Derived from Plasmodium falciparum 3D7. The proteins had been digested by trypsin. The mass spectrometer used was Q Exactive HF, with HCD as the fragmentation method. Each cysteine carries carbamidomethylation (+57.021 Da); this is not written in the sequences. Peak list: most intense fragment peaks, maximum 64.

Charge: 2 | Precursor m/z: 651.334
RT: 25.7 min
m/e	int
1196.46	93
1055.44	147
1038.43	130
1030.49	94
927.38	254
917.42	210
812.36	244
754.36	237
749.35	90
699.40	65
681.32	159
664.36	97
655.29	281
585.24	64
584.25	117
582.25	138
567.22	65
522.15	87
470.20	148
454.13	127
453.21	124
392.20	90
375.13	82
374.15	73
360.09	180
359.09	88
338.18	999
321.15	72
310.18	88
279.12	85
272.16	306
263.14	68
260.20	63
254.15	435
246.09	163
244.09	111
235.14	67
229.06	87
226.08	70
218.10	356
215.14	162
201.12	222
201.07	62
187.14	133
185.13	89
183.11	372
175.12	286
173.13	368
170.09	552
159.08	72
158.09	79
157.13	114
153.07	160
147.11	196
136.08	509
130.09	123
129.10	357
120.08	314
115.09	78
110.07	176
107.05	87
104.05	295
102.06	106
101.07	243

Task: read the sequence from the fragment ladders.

Given a precursor m/z of 651.334 and a charge of 2+, the neutral mass equals 1300.653 Da.

The y-ion series, read from the C-terminus, with a start of 19.018 (water plus a proton):
y1 147.11: +128.09 = K
y2 310.18: +163.07 = Y
y3 470.20: +160.02 = C(+57.02)
y4 584.25: +114.05 = N
y5 655.29: +71.04 = A
y6 754.36: +99.07 = V
y7 917.42: +163.06 = Y
y8 1030.49: +113.07 = L/I
Intact peptide (MH+) less the final y ion: 271.17 = a gap, not read here

b series | from N-terminus | start H+ (1.007):
b2 201.12: +200.11 = possibly L/I + S, or T + V
b3 272.16: +71.04 = A

Sequence with mass gaps: [200.11 Da]ALYVANCYK. I and L are not distinguished.

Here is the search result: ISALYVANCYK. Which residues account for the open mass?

Gap 200.11 -> IS (200.116)
Total: 1300.649 Da calculated, 1300.653 Da from the precursor.

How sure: 0.99
Annotated peaks:
147.11: y1
310.18: y2
470.20: y3
584.25: y4
655.29: y5
754.36: y6
917.42: y7
1030.49: y8
201.12: b2
272.16: b3
129.10: y1-H2O
130.09: y1-NH3
567.22: y4-NH3
183.11: b2-H2O
254.15: b3-H2O
173.13: a2
136.08: immonium Y